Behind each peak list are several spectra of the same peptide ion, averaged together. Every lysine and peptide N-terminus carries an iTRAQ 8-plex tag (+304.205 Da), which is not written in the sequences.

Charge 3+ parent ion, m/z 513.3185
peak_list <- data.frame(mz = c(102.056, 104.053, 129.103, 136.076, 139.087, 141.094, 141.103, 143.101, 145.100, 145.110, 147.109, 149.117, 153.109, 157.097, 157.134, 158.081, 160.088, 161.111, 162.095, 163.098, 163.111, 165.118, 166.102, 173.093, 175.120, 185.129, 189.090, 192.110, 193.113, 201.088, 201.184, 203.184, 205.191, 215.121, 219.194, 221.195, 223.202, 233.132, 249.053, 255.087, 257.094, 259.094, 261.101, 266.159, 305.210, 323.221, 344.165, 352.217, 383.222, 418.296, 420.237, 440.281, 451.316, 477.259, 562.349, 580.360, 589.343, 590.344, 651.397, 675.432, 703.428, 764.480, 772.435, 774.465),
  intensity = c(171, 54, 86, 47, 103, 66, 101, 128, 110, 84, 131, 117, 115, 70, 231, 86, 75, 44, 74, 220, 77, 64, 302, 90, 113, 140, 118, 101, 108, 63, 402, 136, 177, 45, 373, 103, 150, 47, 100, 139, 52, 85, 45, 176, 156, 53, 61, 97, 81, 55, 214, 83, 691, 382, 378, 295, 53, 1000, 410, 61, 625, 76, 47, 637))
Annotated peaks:
ion	m/z
E immonium	102.056
int(LA-CO)	157.134
int(AE-CO)	173.093
int(LA)	185.129
int(AE)	201.088
tag ion	305.210
b1	420.237
y1	451.316
b2	477.259
a3	562.349
y2	580.360
b3	590.344
y3	651.397
a4	675.432
b4	703.428
y4	764.480
b5	774.465
Candidate: DGLLAIAEK 99%
Modifications: only the fixed ones | Molecular formula: C55[13C]14H120N16[15N]2O20 | Calculated monoisotopic mass: 1536.9337 Da | Intensity explained: 52% | Backbone bonds with an ion: 8 of 8 | From protein: 4-aminobutyrate aminotransferase GabT (gabT, P22256) | Species: Escherichia coli | Order not shown by the fragments: none

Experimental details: This sample is of Escherichia coli origin. The experiment used HCD for fragmentation.